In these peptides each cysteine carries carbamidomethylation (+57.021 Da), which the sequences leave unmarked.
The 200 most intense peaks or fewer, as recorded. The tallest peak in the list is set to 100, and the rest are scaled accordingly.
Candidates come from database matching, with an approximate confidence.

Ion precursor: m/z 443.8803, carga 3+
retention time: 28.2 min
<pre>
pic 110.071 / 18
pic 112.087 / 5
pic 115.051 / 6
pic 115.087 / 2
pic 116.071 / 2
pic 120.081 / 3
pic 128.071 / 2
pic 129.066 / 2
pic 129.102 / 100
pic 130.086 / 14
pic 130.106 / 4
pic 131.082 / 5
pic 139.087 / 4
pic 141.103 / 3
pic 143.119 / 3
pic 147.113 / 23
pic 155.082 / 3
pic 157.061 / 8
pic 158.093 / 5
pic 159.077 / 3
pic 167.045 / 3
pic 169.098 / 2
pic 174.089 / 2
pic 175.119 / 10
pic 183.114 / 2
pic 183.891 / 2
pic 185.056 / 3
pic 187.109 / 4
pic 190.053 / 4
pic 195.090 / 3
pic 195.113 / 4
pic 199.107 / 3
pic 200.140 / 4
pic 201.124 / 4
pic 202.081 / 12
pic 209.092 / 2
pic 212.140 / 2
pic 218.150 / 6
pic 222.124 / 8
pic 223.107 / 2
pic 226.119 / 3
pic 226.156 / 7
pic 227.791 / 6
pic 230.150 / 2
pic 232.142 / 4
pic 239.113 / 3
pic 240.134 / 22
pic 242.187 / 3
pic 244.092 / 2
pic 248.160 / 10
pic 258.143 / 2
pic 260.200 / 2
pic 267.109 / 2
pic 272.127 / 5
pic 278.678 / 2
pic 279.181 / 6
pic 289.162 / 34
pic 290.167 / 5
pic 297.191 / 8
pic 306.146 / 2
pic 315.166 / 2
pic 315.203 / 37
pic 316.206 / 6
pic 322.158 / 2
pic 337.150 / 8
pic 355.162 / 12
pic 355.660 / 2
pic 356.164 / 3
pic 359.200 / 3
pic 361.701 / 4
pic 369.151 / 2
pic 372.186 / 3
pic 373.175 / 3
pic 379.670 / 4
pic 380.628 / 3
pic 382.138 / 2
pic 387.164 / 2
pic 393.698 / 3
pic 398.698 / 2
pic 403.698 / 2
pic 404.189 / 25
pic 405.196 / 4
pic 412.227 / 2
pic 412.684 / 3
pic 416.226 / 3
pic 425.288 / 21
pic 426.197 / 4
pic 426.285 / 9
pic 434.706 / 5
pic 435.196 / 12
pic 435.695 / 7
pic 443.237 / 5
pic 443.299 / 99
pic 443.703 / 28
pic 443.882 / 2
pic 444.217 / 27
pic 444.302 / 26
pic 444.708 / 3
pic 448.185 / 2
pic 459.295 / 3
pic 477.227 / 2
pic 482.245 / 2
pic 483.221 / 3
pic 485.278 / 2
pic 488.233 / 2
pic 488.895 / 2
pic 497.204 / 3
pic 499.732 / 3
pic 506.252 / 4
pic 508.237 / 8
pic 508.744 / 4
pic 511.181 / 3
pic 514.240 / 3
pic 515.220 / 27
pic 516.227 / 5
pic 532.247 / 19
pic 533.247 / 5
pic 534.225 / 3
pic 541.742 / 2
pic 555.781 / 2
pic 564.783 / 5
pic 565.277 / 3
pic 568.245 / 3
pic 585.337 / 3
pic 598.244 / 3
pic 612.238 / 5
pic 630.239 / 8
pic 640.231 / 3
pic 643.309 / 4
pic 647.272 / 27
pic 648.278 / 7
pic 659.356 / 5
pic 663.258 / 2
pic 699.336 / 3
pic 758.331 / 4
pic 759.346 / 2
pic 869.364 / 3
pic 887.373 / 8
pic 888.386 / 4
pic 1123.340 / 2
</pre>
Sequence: SNLKEDHEETK
Certainty: 0.99
Molecular formula: C54H88N16O23; Protein match: Sodium-dependent phosphate transporter 1 (Slc20a1, Q61609); Position in protein: 280-290; Neutral mass: 1328.619 Da
Matched peaks:
- y1-18, 129.102
- b7-17^2+, 404.189
- y1, 147.113
- immonium H, 110.071
- y1-17, 130.086
- b2, 202.081
- y2, 248.160
- y8^2+, 508.237
- y7, 887.373
- y9^2+, 564.783
- y4, 506.252
- y5, 643.309
- y6, 758.331
- y1-18 13C, 130.106
- y6^2+, 379.670
- b2-17, 185.056
- y8-17^2+, 499.732
- y7-18, 869.364
- internal-EDHE, 511.181
- y9-18^2+, 555.781
- b8^2+, 477.227
- internal-EDH, 382.138
- precursor^3+, 443.882
- b7-18^2+, 403.698
- y2-17^2+, 116.071
- y2-18, 230.150
- b9^2+, 541.742
- a2, 174.089
- y4-18, 488.233
- y5^2+, 322.158
- b3, 315.166

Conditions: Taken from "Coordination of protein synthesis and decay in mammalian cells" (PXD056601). Origin (species): Mus musculus. Protease for the digest: trypsin. Instrument: Orbitrap Exploris 480, HCD.